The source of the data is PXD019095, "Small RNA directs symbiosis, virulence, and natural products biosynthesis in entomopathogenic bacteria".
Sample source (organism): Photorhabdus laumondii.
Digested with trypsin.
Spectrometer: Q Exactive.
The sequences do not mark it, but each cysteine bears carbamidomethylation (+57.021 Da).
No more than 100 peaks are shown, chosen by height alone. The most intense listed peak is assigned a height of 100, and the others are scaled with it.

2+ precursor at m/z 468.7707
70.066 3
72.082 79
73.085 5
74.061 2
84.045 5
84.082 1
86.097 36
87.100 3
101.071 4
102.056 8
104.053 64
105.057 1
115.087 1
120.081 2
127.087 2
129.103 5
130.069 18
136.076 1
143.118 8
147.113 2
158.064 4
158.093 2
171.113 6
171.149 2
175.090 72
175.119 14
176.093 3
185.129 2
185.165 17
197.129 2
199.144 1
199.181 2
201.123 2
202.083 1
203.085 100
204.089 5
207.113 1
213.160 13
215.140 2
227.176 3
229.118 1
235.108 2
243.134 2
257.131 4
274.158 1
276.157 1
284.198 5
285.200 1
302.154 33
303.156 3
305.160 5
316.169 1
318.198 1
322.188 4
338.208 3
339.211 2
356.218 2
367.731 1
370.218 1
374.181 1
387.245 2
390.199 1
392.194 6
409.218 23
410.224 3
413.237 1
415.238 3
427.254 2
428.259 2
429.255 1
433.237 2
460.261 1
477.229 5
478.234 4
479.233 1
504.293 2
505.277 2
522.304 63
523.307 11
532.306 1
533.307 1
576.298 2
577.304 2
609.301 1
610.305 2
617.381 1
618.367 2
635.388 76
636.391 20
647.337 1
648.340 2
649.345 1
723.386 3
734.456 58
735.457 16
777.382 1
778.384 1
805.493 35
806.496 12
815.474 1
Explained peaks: 175.119 = y1, 322.188 = y2, 409.218 = y3, 522.304 = y4, 635.388 = y5, 318.198 = y5(2+), 734.456 = y6, 367.731 = y6(2+), 805.493 = y7, 203.085 = b2, 302.154 = b3, 415.238 = b4, 158.093 = y1-NH3, 305.160 = y2-NH3, 392.194 = y3-NH3, 504.293 = y4-H2O, 505.277 = y4-NH3, 617.381 = y5-H2O, 618.367 = y5-NH3, 175.090 = a2, 274.158 = a3, 387.245 = a4, 460.261 = precursor-NH3(2+), 143.118 = int(AV-CO), 171.113 = int(AV), 185.165 = int(VL-CO), 199.181 = int(LL-CO), 201.123 = int(LS), 207.113 = int(SF-CO), 213.160 = int(VL), 227.176 = int(LL), 235.108 = int(SF), 284.198 = int(AVL), 72.082 = imm V, 86.097 = imm L/I, 104.053 = imm M, 120.081 = imm F, 73.085 = imm V 13C, 87.100 = imm L/I 13C, 105.057 = imm M 13C, 176.093 = a2 13C, 204.089 = b2 13C, 285.200 = int(AVL) 13C, 303.156 = b3 13C, 410.224 = y3 13C, 523.307 = y4 13C, 636.391 = y5 13C, 735.457 = y6 13C, 806.496 = y7 13C
Candidate sequences: {"MAVLLSFR": 0.99}
Mods: none | Precursor mass error: +0.6 ppm | Cleavages seen: 7 of 7 | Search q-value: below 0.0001 | Protein match: 2,3,4,5-tetrahydropyridine-2,6-dicarboxylate N-succinyltransferase (dapD, Q7N8Q0) | Position in protein: 61-68 | Measured neutral mass: 935.527 Da | Order not shown by the fragments: none
Probably mixed in: EILAVVEAVSNEK, 3+, precursor 467.59. Ions: 147.113 = y1, 243.134 = b2, 276.157 = y2, 356.218 = b3, 390.199 = y3, 427.254 = b4, 477.229 = y4, 576.298 = y5, 647.337 = y6